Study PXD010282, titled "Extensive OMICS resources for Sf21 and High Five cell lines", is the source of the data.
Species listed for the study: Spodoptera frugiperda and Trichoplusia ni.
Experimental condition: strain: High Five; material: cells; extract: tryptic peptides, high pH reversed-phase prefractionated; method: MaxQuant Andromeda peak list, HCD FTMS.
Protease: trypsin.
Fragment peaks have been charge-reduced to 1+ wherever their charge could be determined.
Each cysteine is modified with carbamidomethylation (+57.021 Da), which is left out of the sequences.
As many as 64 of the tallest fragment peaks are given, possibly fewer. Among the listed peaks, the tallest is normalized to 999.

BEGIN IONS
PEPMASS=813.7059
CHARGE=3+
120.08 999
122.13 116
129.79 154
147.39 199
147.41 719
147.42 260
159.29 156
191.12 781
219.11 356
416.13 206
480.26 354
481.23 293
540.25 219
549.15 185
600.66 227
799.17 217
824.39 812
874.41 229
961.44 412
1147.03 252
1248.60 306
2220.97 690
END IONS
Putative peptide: FAGEATDNTHFSTVHGATDTGFR
Confidence: fairly high
Competing matches: n/a
Molecular formula: C105H151N31O37 | Calculated monoisotopic mass: 2438.0887 Da | Bond coverage: 6 of 22 | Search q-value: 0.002 | Measured neutral mass: 2438.096 Da | Order taken from the database: F1-A2, G3-D7, N8-F11, S12-V14, G16-D19, T20-R23
Ion assignments:
480.26 → y4
824.39 → y8
961.44 → y9
481.23 → y9++
1248.60 → y12
874.41 → y16++
2220.97 → y21
219.11 → b2
191.12 → a2
120.08 → imm(F)